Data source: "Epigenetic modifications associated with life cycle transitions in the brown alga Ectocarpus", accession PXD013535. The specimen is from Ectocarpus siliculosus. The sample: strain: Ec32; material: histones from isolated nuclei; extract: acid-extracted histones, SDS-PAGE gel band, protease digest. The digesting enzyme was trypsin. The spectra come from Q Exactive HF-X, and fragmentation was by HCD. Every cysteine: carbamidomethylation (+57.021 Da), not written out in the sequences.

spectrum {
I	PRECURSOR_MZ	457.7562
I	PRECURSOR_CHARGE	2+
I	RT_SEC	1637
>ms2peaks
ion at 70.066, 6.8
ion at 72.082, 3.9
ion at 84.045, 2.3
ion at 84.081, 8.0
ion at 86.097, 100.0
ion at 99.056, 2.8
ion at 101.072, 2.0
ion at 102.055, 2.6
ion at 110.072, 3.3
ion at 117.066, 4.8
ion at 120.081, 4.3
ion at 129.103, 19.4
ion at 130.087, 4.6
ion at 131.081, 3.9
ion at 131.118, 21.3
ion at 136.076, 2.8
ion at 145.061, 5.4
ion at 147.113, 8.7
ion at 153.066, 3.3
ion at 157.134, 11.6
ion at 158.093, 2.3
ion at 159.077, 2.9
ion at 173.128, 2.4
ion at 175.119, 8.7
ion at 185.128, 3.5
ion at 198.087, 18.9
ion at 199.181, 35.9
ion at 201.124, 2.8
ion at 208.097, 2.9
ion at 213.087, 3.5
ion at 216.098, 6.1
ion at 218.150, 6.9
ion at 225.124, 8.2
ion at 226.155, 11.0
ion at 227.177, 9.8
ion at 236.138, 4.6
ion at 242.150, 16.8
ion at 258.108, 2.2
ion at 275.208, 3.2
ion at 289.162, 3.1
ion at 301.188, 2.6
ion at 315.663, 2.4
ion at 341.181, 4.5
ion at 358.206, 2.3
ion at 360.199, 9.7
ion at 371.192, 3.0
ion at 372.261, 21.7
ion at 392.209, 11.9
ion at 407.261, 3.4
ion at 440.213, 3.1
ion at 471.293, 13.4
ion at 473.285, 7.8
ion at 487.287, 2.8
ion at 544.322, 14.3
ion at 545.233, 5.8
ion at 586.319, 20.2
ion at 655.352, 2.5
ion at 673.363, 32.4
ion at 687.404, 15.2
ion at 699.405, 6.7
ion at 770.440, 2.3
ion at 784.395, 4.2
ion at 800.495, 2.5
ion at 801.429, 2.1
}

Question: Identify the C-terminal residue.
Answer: Arginine, symbol R.

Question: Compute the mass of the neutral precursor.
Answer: By the relation M = (m/z − 1.00728) × 2, M is 913.498 Da.

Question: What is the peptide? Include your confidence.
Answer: {"LQEALANR": "confident"}

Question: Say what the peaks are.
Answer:
84.05 → imm. E-H2O
86.10 → imm. L/I
101.07 → imm. Q
102.06 → imm. E
158.09 → y1-NH3
175.12 → y1
225.12 → b2-NH3
242.15 → b2
289.16 → y2
360.20 → y3
371.19 → b3
392.21 → y7-H2O^2
473.29 → y4
544.32 → y5
655.35 → y6-H2O
673.36 → y6
784.40 → y7-NH3
801.43 → y7
Likely also present: LLTVDPKK/2 at m/z 457.29, with y1 147.11, b2 227.18, y2 275.21, y3 372.26, y4 487.29, y6 687.40, y7 800.50